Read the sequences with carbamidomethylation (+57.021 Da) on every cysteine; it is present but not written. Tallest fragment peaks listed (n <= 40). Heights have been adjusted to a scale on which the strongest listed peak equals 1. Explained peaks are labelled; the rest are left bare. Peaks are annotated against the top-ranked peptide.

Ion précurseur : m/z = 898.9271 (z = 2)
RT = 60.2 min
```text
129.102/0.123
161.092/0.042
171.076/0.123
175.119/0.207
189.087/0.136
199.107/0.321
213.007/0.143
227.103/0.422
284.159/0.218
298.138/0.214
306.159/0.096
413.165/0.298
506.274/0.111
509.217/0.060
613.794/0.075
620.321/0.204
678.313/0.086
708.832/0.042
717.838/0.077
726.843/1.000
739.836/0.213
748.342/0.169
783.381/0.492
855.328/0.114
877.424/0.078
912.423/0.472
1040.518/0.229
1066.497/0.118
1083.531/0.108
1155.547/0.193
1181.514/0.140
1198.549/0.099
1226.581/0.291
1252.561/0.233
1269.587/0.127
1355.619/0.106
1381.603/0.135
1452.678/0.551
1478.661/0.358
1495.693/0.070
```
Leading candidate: unassigned

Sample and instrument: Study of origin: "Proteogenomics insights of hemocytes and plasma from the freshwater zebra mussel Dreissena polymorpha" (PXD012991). This one is from Dreissena polymorpha. The proteins had been digested by trypsin. MS instrument: Q Exactive.